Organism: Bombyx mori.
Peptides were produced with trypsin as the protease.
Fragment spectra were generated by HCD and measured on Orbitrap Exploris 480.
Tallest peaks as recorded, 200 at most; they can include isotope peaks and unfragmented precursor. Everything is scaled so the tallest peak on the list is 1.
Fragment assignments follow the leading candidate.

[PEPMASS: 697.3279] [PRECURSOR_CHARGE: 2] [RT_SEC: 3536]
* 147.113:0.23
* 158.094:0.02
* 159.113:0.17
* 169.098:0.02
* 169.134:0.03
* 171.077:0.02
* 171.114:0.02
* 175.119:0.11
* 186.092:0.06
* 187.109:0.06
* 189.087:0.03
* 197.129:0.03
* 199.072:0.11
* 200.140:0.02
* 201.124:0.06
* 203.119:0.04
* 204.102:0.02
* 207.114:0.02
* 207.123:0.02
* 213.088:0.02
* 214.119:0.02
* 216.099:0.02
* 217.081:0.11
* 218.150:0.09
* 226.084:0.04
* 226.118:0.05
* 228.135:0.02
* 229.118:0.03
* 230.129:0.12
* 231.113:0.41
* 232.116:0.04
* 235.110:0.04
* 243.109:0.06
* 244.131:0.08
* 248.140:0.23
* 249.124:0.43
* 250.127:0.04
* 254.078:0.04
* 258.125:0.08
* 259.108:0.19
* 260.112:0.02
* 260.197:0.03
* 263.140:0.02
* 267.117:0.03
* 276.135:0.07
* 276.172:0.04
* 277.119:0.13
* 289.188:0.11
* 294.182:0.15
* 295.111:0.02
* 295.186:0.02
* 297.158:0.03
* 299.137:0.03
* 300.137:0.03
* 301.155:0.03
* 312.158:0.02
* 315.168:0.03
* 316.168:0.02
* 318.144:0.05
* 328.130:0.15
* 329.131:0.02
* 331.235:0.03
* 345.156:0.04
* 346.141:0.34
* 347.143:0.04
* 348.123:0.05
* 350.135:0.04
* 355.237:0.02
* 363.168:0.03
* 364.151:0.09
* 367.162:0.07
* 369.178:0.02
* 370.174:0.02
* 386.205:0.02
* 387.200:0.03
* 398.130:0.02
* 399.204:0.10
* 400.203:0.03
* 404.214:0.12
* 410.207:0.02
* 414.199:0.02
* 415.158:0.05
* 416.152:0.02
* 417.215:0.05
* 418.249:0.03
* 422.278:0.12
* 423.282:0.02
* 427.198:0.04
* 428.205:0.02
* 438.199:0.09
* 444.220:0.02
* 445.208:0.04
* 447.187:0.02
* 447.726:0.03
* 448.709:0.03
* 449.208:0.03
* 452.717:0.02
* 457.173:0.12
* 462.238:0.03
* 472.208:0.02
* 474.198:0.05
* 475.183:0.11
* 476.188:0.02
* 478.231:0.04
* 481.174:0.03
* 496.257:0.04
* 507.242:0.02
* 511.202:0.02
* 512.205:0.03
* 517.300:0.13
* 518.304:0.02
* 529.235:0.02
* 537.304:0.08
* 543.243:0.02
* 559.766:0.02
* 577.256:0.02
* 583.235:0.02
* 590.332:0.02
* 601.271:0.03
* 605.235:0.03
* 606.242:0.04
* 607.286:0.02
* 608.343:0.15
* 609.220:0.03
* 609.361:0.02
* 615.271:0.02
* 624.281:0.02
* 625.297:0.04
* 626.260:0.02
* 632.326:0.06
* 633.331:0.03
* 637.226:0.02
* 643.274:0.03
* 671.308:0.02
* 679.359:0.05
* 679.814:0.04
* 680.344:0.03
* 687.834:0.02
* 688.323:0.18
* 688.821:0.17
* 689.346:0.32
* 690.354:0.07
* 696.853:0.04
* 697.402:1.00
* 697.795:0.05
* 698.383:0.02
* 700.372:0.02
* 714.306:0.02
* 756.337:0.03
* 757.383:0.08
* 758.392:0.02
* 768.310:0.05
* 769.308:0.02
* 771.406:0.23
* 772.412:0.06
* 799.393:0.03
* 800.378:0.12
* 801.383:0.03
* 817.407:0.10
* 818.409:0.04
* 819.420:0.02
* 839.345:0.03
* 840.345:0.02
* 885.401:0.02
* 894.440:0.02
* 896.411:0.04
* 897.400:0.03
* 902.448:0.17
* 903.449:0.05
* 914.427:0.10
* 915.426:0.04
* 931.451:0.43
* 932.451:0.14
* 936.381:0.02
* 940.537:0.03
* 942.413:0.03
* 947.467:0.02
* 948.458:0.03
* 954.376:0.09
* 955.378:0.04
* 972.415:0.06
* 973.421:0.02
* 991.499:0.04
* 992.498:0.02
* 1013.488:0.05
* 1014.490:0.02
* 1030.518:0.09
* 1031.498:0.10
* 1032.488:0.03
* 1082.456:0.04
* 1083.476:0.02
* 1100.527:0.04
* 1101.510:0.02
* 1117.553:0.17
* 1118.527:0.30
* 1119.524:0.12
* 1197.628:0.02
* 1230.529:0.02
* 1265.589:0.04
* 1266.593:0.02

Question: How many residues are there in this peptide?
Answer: Its length is 13 residues.

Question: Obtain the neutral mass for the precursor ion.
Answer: By the relation M = (m/z − 1.00728) × 2, M is 1392.641 Da.

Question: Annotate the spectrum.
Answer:
147.11	y(1)
218.15	y(2)
289.19	y(3)
404.21	y(4)
517.30	y(5)
632.33	y(6)
689.35	y(7)
817.41	y(8)
931.45	y(9)
1030.52	y(10)
1117.55	y(11)
277.12	b(2)
364.15	b(3)
200.14	y(2)-H2O
201.12	y(2)-NH3
386.21	y(4)-H2O
799.39	y(8)-H2O
800.38	y(8)-NH3
914.43	y(9)-NH3
1013.49	y(10)-NH3
1100.53	y(11)-NH3
259.11	b(2)-H2O
346.14	b(3)-H2O
445.21	b(4)-H2O
1230.53	b(12)-NH3
249.12	a(2)
688.32	p-H2O(2+)
414.20	internal-QGDI
415.16	internal-NQGD
250.13	a(2) M+1
260.11	b(2)-H2O M+1
347.14	b(3)-H2O M+1
518.30	y(5) M+1
633.33	y(6) M+1
688.82	p-H2O(2+) M+1
690.35	y(7) M+1
801.38	y(8)-NH3 M+1
818.41	y(8) M+1
915.43	y(9)-NH3 M+1
932.45	y(9) M+1
1014.49	y(10)-NH3 M+1

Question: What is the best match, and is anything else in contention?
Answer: EFSVNQGDIDAAK
Assignment confidence: strong, 90%
Probably co-isolated: QFSEMYADKFK, 2+, precursor 697.33. Ions: b(2) 276.14, y(2) 294.18, b(3) 363.17, y(3) 422.28, y(4) 537.30, y(5) 608.34, y(6) 771.41, y(7) 902.45, y(9) 1118.53, y(10) 1265.59